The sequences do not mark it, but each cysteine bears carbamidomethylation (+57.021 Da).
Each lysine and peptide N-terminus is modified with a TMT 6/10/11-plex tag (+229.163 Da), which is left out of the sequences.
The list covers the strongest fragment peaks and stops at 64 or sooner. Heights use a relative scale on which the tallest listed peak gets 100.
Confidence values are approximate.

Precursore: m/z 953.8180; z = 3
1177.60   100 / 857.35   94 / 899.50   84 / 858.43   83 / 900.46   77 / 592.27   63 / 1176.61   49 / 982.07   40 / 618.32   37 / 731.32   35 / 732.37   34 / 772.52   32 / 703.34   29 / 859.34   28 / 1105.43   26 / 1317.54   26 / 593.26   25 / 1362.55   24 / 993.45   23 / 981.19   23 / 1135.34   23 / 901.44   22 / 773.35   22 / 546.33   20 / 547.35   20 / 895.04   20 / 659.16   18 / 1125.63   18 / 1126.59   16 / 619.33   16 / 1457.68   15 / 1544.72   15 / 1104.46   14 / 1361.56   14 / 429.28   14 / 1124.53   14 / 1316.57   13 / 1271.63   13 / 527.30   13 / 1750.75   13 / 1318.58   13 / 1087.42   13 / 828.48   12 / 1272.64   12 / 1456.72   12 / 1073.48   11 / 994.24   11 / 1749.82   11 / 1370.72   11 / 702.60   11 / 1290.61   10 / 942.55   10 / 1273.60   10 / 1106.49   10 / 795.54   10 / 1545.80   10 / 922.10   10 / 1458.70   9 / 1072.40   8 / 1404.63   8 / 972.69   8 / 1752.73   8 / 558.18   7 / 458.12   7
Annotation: 592.27 (y5) | 857.35 (y8) | 429.28 (y8++) | 1072.40 (y10) | 1316.57 (y12) | 702.60 (y13++) | 981.19 (y19++) | 828.48 (b7) | 899.50 (b8) | 1124.53 (b11) | 1271.63 (b12) | 1456.72 (b14) | 772.52 (b15++) | 1125.63 (b22-H2O++) | 593.26 (y5 isotope) | 1272.64 (b12 isotope)
Best match: VGGTNLGAPGAFGQSPFSQPPAPPHQN
Estimated confidence: 0.90
Precursor error: +0.7 ppm
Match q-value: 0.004
Precursor neutral mass: 2858.432 Da
Stretches of unproven order: V1-G7, P9-A11, G13-Q14, P16-F17, S18-Q19, P20-A22, P23-N27

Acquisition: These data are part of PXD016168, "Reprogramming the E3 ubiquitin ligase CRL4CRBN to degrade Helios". Species: Homo sapiens. Conditions of this sample: run type: fraction series; strain: Jurkat; material: cells; health: T-cell acute lymphoblastic leukemia cell line; time: 4 hours; tmt channels: vehicle (DMSO) x3, ALV1 1 µM, ALV2 1 µM; fraction: 4. The digest was prepared with trypsin. The spectra come from Orbitrap Fusion Lumos, and fragmentation was by CID. Expect fragment mass errors of up to 0.5 m/z.